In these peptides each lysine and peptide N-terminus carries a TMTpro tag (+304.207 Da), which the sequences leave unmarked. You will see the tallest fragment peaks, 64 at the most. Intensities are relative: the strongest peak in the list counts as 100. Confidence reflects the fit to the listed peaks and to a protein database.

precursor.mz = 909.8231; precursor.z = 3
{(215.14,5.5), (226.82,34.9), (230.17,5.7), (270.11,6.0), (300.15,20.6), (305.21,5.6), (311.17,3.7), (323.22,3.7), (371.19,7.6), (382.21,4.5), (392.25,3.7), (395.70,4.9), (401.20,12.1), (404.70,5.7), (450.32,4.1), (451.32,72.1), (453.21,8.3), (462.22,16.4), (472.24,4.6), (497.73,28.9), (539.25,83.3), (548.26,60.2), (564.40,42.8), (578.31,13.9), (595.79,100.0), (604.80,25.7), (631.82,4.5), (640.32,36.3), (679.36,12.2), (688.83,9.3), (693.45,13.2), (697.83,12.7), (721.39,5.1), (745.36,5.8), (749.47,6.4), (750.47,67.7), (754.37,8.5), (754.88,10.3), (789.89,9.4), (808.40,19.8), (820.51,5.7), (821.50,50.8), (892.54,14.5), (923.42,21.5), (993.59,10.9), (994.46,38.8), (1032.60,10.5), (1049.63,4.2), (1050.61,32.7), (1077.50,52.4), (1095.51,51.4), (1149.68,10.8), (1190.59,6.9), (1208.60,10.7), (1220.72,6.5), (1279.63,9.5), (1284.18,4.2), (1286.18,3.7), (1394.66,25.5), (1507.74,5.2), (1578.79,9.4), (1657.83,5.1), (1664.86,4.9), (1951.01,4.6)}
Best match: SGETEDATIADLAVGTAAGQ(deam)IK
Confidence: very strong, 99%
Mods: deamidation on Q20
Theoretical neutral mass: 2726.4471 Da
Explained intensity: 55%
Bond coverage: 20 of 21
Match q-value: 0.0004
Measured neutral mass: 2726.447 Da
Annotated peaks: y1+ +K 451.32; y2+ +I 564.40; y3+ +Q(deam) 693.45; y4+ +G 750.47; y5+ +A 821.50; y6+ +A 892.54; y7+ +T 993.59; y8+ +G 1050.61; y9+ +V 1149.68; y10+ +A 1220.72; b1+ +S 392.25; b3+ +GE 578.31; b4+ +T 679.36; b5+ +E 808.40; b6+ +D 923.42; b7+ +A 994.46; b8+ +T 1095.51; b9+ +I 1208.60; b10+ +A 1279.63; b11+ +D 1394.66; b12+ +L 1507.74; b13+ +A 1578.79; y8-H2O+ 1032.60; b8-H2O+ 1077.50; b9-H2O+ 1190.59; internal-TI 215.14; internal-IAD 300.15; internal-ADLA 371.19; internal-DATI 401.20; whole tag 305.21

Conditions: The proteins had been digested by trypsin. Instrument = Orbitrap Fusion Lumos.